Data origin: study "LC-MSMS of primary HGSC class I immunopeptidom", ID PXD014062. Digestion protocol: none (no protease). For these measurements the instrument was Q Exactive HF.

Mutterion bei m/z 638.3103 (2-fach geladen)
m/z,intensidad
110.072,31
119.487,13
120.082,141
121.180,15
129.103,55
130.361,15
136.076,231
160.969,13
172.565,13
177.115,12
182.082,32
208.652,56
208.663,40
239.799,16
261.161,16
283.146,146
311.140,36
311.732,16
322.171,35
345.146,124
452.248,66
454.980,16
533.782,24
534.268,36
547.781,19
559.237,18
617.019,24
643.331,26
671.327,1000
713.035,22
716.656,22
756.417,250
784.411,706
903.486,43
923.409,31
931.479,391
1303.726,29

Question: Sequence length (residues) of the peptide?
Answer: The peptide has 9 residues.

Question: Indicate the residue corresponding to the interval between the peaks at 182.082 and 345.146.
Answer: Gap: 163.064 | Match: tyrosine (Y) | Residue mass: 163.063

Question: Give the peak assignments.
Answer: 110.072 (immonium H), 120.082 (immonium F), 136.076 (immonium Y), 182.082 (y1), 261.161 (int(IF)), 283.146 (int(FY-CO)), 311.140 (int(FY)), 345.146 (y2), 534.268 (b4), 547.781 (b8++), 643.331 (a5), 671.327 (b5), 756.417 (a6), 784.411 (b6), 903.486 (a7), 931.479 (b7)

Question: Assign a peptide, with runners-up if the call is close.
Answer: ERTFHIFYY (99%)

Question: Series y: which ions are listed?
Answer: y1 and y2.

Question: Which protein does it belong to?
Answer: Myosin-11 (MYH11, P35749), residues 278 to 286; number of other genes with the same peptide: 1.

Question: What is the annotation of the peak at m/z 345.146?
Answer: m/z 345.146 = y2; the last 2 residues (YY), charge 1+.

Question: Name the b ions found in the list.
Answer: b4, b5, b6, b7 and b8.